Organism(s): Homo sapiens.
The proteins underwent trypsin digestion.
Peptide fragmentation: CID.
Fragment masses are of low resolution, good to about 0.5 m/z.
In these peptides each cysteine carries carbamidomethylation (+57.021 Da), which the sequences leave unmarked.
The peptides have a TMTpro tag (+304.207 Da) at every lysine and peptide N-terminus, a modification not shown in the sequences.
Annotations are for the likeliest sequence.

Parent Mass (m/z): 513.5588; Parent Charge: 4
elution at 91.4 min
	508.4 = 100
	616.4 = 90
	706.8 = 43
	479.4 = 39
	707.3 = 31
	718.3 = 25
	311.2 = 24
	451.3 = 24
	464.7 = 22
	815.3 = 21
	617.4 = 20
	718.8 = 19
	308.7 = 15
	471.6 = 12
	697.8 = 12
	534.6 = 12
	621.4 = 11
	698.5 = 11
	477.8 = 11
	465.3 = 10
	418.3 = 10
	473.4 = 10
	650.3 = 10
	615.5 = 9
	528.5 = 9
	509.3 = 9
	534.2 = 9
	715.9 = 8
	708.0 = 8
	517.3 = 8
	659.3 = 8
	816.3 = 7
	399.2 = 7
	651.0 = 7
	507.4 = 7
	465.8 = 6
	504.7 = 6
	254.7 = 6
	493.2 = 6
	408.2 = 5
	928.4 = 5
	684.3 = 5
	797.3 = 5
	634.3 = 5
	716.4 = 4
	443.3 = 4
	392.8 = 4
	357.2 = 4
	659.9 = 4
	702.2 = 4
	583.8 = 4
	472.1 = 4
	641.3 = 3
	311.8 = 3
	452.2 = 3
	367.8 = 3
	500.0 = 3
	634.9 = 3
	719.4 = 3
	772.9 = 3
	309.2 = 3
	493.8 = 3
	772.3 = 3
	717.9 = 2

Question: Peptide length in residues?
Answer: 14 residues in total.

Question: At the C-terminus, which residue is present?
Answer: Lysine, symbol K.

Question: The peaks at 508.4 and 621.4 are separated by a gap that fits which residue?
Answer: Gap: 113.0 | Match: leucine or isoleucine (L/I) | Residue mass: 113.1

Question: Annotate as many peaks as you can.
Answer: 254.7 (y2++); 308.7 (b3++); 311.2 (y3++); 367.8 (y4++); 418.3 (b1+); 451.3 (y1+); 452.2 (y1+ iso1); 507.4 (b7++); 508.4 (y2+); 517.3 (b2+); 583.8 (y8++); 616.4 (b3+); 617.4 (b3+ iso1); 621.4 (y3+); 634.3 (y9++); 659.3 (b10++); 706.8 (b11-H2O++); 715.9 (b11++); 718.3 (y11++)

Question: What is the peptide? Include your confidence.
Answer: LVVPATQCGSLIGK
Chance of being right: 99%

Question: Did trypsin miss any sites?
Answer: Zero.